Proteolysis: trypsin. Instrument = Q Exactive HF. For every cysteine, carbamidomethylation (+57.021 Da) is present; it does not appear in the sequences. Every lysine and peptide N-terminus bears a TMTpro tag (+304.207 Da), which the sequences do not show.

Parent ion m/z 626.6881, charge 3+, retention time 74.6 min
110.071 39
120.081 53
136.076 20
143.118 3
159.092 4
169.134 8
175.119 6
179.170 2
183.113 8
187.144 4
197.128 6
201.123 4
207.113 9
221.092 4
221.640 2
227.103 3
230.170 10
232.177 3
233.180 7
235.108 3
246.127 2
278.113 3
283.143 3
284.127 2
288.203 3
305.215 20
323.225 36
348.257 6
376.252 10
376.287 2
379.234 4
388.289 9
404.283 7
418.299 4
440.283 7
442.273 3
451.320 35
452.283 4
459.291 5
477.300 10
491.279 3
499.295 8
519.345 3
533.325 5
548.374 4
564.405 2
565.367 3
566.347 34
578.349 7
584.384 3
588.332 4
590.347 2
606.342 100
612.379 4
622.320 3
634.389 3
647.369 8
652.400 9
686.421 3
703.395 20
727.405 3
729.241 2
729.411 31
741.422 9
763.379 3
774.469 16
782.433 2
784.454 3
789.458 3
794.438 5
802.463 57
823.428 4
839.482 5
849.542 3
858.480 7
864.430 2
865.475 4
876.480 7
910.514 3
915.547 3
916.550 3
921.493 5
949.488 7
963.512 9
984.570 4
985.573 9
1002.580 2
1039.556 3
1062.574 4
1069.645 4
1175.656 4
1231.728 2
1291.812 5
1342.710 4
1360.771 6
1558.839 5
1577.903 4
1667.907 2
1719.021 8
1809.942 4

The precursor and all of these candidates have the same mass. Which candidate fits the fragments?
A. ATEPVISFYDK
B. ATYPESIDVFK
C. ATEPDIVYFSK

Option A. Tally of matched b and y ions: 14 for A, 3 for B and 7 for C.

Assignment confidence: confident, 99%
Peak annotations:
ion	m/z
F immonium	120.081
Y immonium	136.076
internal-PV-CO	169.134
internal-IS-H2O	183.113
internal-PV	197.128
internal-IS	201.123
internal-SF-CO	207.113
internal-EP	227.103
internal-SF	235.108
whole tag	305.215
a(1)	348.257
b(1)	376.252
y(1)	451.320
b(2)-H2O	459.291
b(2)	477.300
y(2)	566.347
a(3)	578.349
y(7)²⁺	588.332
b(3)	606.342
b(4)	703.395
y(3)	729.411
a(5)	774.469
b(5)-H2O	784.454
b(5)	802.463
y(4)	876.480
b(6)	915.547
b(6) 13C	916.550
y(5)	963.512
b(7)-H2O	984.570
b(7)	1002.580
y(7)	1175.656